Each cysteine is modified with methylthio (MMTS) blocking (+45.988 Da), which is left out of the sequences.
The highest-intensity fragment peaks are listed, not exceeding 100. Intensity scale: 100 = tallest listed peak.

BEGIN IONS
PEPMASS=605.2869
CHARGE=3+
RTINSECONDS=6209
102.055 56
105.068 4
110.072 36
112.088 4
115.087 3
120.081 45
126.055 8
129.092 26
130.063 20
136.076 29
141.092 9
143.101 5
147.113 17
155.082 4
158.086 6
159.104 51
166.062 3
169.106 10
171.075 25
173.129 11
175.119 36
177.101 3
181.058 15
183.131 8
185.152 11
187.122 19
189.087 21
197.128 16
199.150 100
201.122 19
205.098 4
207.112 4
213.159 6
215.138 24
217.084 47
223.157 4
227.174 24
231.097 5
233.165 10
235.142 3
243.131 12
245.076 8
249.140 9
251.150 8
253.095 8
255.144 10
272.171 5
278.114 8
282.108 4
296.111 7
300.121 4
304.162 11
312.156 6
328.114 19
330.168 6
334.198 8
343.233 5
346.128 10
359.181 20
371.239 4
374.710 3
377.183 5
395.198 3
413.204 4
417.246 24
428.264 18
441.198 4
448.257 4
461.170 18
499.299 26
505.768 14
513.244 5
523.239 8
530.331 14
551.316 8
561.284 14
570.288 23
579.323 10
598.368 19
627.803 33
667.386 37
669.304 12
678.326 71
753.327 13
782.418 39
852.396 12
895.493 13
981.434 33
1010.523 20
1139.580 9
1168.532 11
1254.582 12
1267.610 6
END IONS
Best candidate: ESEITDEDIDHILER (prob. 99%)
Modified residues: none; Formula: C75H120N20O32; Calculated monoisotopic mass: 1812.8378 Da; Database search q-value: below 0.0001; Taxon: Gallus gallus; Order not fixed by the main ion series: E1-S2
Interpreted peaks:
102.055  a1
110.072  H immonium
112.088  R-NH3 immonium
175.119  y1
189.087  a2
217.084  b2
304.162  y2
312.156  internal-SEI-H2O
328.114  b3-H2O
330.168  internal-SEI
334.198  y5 2+
346.128  b3
417.246  y3
441.198  b4-H2O
448.257  y7 2+
505.768  y8 2+
530.331  y4
561.284  y9-H2O 2+
570.288  y9 2+
627.803  y10 2+
667.386  y5
678.326  y11 2+
782.418  y6
895.493  y7
1010.523  y8
1139.580  y9
Apparently also in the isolation window: LIEVTENICK, charge 2, m/z 604.31; its peaks: y1 147.113, b2 227.174, y2 296.111, y4 523.239, y6 753.327, y7 852.396, y8 981.434

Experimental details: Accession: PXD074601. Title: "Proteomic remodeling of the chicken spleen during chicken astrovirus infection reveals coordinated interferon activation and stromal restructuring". Derived from Gallus gallus. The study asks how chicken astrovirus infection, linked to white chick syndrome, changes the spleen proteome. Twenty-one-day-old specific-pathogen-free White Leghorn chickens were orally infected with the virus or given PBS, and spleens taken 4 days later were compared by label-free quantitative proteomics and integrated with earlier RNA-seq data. The sample: strain: specific-pathogen-free White Leghorn; material: spleen; time: 4 days post-infection. The protease used was trypsin. The spectra were recorded on Q Exactive.